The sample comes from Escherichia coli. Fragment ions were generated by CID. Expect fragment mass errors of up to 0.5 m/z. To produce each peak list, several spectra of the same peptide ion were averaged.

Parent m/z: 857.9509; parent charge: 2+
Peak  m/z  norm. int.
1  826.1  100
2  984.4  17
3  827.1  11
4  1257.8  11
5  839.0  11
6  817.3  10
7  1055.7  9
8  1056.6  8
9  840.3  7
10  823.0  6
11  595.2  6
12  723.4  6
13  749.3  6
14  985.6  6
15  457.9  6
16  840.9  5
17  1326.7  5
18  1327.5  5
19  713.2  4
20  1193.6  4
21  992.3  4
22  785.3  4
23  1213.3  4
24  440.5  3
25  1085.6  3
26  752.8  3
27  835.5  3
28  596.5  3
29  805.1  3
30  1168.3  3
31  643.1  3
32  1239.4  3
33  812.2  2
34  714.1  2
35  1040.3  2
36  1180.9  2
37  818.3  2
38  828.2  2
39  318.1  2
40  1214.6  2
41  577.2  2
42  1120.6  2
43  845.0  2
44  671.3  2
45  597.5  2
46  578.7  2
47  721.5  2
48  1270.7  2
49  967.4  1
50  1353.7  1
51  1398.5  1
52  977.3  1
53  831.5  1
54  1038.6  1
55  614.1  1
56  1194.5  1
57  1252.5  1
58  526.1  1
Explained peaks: 595.2 (y(5)); 723.4 (y(6)); 984.4 (y(8)); 1055.7 (y(9)); 1326.7 (y(12)); 992.3 (b(10)); 1257.8 (b(12)); 713.2 (b(8)-H2O); 1239.4 (b(12)-H2O); 817.3 (a(9)); 714.1 (b(8)-H2O+i); 985.6 (y(8)+i); 1056.6 (y(9)+i); 1327.5 (y(12)+i)
Best candidate: AM(+15.99)VAGTLANFQHPTLK
ID confidence: 0.99
PTMs: oxidation on M2
Bonds covered: 6 of 15
Protein match: Iron-sulfur cluster carrier protein (mrp, P0AF08)
Residues: 15-30
Taxon: Escherichia coli
Residues whose order the peaks leave open: A1-A4, G5-L7, N9-F10, P13-K16